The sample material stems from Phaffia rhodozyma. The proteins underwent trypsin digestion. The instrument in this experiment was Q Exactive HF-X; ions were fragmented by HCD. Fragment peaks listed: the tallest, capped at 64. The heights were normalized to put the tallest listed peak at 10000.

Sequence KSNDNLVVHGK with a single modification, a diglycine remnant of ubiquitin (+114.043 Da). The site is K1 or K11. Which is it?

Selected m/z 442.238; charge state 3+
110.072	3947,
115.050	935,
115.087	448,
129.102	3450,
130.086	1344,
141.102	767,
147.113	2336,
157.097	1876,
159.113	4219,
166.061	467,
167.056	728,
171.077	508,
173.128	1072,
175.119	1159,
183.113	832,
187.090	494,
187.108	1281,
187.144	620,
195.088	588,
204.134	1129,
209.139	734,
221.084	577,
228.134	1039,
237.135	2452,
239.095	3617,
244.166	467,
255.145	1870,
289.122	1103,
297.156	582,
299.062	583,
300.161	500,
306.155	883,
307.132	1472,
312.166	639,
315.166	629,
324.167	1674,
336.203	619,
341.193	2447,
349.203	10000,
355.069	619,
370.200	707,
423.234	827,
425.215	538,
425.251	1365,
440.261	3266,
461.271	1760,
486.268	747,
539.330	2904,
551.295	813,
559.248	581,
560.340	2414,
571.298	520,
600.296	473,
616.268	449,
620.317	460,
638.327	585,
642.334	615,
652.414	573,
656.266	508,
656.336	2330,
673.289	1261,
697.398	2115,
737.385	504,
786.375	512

It sits on K1: K[+114.0429]SNDNLVVHGK. The observation of y3 at 341.193, y4 at 440.261 and y5 at 539.330 is consistent with K1 and inconsistent with K11.

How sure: 0.99
Assignments: {"110.07": "immonium H", "129.10": "y1-H2O", "130.09": "y1-NH3", "147.11": "y1", "187.11": "y2-NH3", "204.13": "y2", "312.17": "b2-H2O", "324.17": "y3-NH3", "336.20": "internal VVH", "341.19": "y3", "423.23": "y4-NH3", "440.26": "y4", "539.33": "y5", "559.25": "b4", "652.41": "y6", "656.27": "b5-NH3", "673.29": "b5", "786.38": "b6"}